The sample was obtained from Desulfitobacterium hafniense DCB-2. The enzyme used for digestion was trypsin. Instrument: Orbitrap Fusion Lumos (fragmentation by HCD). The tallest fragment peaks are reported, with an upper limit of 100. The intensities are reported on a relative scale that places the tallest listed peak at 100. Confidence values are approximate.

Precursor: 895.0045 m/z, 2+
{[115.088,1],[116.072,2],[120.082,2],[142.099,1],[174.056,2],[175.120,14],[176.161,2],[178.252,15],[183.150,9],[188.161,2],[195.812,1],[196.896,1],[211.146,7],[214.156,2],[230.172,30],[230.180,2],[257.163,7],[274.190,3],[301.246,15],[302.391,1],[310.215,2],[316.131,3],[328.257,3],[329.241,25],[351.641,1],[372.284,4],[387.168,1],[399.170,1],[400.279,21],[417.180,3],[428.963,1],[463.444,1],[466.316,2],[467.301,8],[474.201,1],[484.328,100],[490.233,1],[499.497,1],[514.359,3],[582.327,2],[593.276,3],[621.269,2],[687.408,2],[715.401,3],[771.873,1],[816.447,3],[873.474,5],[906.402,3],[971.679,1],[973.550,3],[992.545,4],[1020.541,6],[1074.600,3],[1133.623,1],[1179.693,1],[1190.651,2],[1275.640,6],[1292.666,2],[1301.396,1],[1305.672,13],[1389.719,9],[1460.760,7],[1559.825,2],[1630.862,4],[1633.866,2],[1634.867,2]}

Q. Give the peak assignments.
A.
ion	m/z
y1 +R	175.120
y2 +V	274.190
y4 +PI	484.328
y9	973.550
y10 +T	1074.600
y11 +W(+31.99)	1292.666
y12 +P	1389.719
y13 +A	1460.760
b1 +(+229.16)-V	329.241
b2 +A	400.279
b4 +PW(+31.99)	715.401
b5 +T	816.447
b6 +G	873.474
b7 +F	1020.541
b8 +L	1133.623
b9 +G	1190.651
b10 +D	1305.672
y2-NH3	257.163
y4-H2O	466.316
y4-NH3	467.301
y5-NH3	582.327
y11-NH3	1275.640
a1	301.246
a2	372.284
a4	687.408
a7	992.545
internal PI-CO	183.150
internal PI	211.146
internal PIV	310.215
internal PW(+31.99)	316.131
internal APW(+31.99)	387.168
internal PW(+31.99)T-H2O	399.170
internal PW(+31.99)T	417.180
internal PW(+31.99)TG	474.201
internal PW(+31.99)TGF	621.269
imm(F)	120.082
whole tag	230.172

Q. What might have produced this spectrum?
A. {"(+229.16)-VAPW(+31.99)TGFLGDPIVR": 0.90}

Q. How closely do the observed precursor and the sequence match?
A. The m/z calculates to 894.9959, so the error is +9.6 ppm.

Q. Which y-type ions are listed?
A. y1, y2, y4, y9, y10, y11, y12 and y13.

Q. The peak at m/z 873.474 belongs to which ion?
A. m/z 873.474 = b6; the first 6 residues (VAPWTG), charge 1+.

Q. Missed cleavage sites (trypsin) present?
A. Missed sites: 0.